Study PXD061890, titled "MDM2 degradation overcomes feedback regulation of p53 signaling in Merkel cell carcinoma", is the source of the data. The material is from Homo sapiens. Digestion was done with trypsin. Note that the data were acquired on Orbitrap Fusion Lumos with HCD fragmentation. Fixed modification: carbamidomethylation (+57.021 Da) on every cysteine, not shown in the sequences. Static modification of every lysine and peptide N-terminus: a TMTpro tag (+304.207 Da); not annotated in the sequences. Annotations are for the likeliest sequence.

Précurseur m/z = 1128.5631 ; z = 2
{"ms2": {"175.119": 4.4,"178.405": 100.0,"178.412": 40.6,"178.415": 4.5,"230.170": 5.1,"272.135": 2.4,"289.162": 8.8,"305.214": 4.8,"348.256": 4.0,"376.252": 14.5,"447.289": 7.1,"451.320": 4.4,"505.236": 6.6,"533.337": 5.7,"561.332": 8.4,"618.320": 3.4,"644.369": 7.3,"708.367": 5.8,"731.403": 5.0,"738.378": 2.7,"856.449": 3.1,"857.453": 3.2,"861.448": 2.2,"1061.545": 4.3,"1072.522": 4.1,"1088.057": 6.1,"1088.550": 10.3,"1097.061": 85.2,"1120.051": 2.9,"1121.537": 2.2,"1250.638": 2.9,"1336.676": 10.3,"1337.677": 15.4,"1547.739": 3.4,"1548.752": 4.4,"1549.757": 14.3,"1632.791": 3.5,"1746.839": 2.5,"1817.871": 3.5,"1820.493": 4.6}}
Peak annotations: 175.119 (y1); 289.162 (y2); 505.236 (y4); 618.320 (y5); 731.403 (y6); 1336.676 (y11); 1548.752 (y13); 376.252 (b1); 447.289 (b2); 561.332 (b3); 708.367 (b4); 272.135 (y2-NH3); 644.369 (b4-CH4SO); 856.449 (b6-CH4SO); 1072.522 (b8-CH4SO); 348.256 (a1); 533.337 (a3); 1120.051 (prec-NH3++); 305.214 (whole tag); 857.453 (b6-CH4SO isotope); 1337.677 (y11 isotope)
Best hit: AANM[+15.9949]PDSELFELISENR, 99%
Chemical formula: C90[13C]7H155N23[15N]2O34S | Precursor mass error: +2.3 ppm | Cleavages seen: 10 of 16 | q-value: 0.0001 | Protein's organism: Homo sapiens